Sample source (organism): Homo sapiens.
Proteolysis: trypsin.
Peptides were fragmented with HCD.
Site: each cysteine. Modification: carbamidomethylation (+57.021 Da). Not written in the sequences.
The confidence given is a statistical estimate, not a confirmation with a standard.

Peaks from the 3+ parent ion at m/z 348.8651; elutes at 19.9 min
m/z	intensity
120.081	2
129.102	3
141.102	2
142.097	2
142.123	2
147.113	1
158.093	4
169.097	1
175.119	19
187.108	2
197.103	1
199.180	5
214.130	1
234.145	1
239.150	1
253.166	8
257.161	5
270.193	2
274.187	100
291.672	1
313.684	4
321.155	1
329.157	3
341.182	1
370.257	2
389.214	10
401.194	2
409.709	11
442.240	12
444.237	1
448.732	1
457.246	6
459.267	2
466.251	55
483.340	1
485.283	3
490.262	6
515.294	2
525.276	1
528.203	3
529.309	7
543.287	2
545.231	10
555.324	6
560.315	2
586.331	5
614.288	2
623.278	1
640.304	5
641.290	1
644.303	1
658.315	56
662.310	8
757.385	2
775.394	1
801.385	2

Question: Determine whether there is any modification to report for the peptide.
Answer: No, none.

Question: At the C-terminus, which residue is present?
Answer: Arginine [R].

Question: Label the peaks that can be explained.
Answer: {"175.119": "y1", "274.187": "y2", "389.214": "y3", "490.262": "y4", "662.310": "y6", "409.709": "y7²⁺", "466.251": "y8²⁺", "555.324": "b5", "158.093": "y1-NH3", "257.161": "y2-NH3", "644.303": "y6-H2O", "801.385": "y7-NH3", "401.194": "y7-NH3²⁺", "457.246": "y8-H2O²⁺", "199.180": "a2", "214.130": "RG internal", "270.193": "LR internal", "329.157": "RGD internal", "442.240": "LRGD internal"}

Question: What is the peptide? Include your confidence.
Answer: {"LLRGDTDVR": "99%"}

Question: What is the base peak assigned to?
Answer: The ion y2 accounts for m/z 274.187: the last 2 residues (VR), charge 1+.

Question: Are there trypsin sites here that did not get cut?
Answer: 1, C-terminal to R3.

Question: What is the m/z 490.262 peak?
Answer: mz=490.262; ion=y4; description=the last 4 residues (TDVR), charge 1+

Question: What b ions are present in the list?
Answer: b5.